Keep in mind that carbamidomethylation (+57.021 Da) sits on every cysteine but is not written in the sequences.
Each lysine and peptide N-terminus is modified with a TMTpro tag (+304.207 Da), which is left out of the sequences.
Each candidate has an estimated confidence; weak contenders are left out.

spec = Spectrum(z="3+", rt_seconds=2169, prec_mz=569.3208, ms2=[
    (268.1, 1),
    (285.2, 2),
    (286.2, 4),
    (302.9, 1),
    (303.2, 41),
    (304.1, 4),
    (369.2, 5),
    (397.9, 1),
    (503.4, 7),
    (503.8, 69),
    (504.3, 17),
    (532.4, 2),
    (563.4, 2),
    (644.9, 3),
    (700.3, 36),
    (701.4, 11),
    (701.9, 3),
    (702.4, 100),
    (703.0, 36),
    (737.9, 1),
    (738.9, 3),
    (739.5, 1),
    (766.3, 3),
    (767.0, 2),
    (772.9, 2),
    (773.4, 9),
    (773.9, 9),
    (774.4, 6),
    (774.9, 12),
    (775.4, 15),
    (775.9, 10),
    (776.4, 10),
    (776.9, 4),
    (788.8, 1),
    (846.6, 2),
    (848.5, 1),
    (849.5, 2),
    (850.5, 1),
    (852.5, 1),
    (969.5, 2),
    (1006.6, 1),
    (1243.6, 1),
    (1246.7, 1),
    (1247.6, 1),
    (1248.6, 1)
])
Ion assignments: 303.2 [y2], 700.3 [y6], 969.5 [y9], 369.2 [b1++], 503.8 [b4++], 532.4 [b5++], 644.9 [b7++], 702.4 [b8++], 766.3 [b9++], 286.2 [y2-NH3], 563.4 [p-H2O+++], 701.4 [y6 isotope]
Call: KGPDGPQDQR
Estimated confidence: very strong
Elemental formula: C60[13C]14H122N18[15N]4O23 | Monoisotopic mass: 1704.9404 Da | Error: +0.1 ppm | Intensity explained: 62% | Protein match: Cell wall synthesis protein Wag31 (KY5_2057c, A0A291Q6F7) | Organism: Streptomyces formicae | Stretches of unproven order: G2-D4, P6-Q7

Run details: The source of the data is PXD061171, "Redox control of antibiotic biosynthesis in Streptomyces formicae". Organism of origin: Streptomyces formicae. Experimental condition: material: whole-cell biomass; medium: SFM agar; time: 5 days growth. Digestion protease: trypsin. The instrument was Orbitrap Eclipse, and the fragmentation method was CID. The fragment scans are low resolution (about ±0.5 m/z).